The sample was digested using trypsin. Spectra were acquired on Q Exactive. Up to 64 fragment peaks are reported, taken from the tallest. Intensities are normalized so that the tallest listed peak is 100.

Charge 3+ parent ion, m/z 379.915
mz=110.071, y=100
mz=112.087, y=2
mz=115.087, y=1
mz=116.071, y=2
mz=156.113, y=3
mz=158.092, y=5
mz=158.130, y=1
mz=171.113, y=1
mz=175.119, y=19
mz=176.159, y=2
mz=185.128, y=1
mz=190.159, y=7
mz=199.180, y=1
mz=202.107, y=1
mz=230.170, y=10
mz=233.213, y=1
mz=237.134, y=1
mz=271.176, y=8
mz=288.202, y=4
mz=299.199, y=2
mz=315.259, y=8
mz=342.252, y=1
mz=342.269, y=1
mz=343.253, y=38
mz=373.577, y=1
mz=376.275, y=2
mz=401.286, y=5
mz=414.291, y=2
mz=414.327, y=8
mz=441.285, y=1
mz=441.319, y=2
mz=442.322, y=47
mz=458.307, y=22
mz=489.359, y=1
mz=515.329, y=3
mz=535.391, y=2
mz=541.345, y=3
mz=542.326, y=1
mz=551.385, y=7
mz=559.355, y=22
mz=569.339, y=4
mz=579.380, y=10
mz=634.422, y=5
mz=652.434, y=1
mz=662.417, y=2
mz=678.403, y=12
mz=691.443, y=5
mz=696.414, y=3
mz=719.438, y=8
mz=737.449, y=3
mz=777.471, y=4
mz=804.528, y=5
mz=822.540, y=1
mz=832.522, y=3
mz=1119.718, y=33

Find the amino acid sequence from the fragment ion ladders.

For precursor m/z 379.915 and charge 3+: neutral mass 1136.723 Da.

For the y series, read from the C-terminus and start from water plus a proton (19.018):
y1 175.119: +156.101 = R
y2 288.202: +113.083 = L/I
y3 401.286: +113.084 = L/I
y4 458.307: +57.021 = G
y5 559.355: +101.048 = T
y6 696.414: +137.059 = H
Taking the last y ion from MH+ leaves 441.32 = possibly L/I + V, after taking off the terminal +229.16 (order not shown)

In the b series, reading runs from the N-terminus and begins at a proton (1.007):
b1 343.253: +342.246 = L/I with the terminal +229.16
b2 442.322: +99.069 = V
b3 579.380: +137.058 = H
b5 737.449: +158.069 = possibly A + S, or G + T (order not shown)
Going from the last b ion to the whole peptide (MH+ minus water): 382.27 = a stretch that the mass alone does not identify

Matched peptide: [TMT6plex]-LVHTGLIR. Calculated mass: 1136.723 Da. The mass differences alone cannot distinguish L from I.

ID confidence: almost certain
Annotation: immonium H 110.071, immonium R-NH3 112.087, y1-NH3 158.092, internal-GL 171.113, y1 175.119, cleaved tag 230.170, internal-VH 237.134, y2-NH3 271.176, y2 288.202, a1 315.259, b1 343.253, y3 401.286, a2 414.327, y4-NH3 441.285, b2 442.322, y4 458.307, y5-H2O 541.345, y5-NH3 542.326, a3 551.385, y5 559.355, b3 579.380, b4-H2O 662.417, y6-H2O 678.403, y6 696.414, b5-H2O 719.438, b5 737.449, y7-H2O 777.471, b6-H2O 832.522